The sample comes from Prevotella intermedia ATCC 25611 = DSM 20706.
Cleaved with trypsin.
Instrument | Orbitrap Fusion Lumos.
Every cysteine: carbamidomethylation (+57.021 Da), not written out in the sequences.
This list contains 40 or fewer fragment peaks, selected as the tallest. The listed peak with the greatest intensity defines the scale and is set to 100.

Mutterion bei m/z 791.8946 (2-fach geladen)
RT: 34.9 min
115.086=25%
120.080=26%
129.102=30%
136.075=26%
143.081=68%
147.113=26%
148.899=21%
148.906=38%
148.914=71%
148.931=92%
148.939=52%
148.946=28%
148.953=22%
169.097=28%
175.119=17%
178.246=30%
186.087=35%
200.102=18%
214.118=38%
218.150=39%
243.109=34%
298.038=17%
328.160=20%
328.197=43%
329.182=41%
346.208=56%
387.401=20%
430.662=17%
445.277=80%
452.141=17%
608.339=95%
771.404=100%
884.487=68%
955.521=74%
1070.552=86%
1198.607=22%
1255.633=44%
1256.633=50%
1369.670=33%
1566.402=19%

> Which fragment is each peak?
  147.113 y1 +K
  218.150 y2 +A
  346.208 y3 +Q
  445.277 y4 +V
  608.339 y5 +Y
  771.404 y6 +Y
  884.487 y7 +L
  955.521 y8 +A
  1070.552 y9 +D
  1198.607 y10 +Q
  1255.633 y11 +G
  1369.670 y12 +N
  143.081 b2 +AA
  214.118 b3 +A
  328.160 b4 +N
  129.102 y1-18
  328.197 y3-18
  329.182 y3-17
  115.086 a2
  186.087 internal AN
  200.102 internal QA
  243.109 internal ANG
  136.075 imm(Y)
  1256.633 y11+i

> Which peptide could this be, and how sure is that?
AAANGQDALYYVQAK (prob. 0.99)

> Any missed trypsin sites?
No site was missed.

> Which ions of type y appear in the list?
y1, y2, y3, y4, y5, y6, y7, y8, y9, y10, y11 and y12.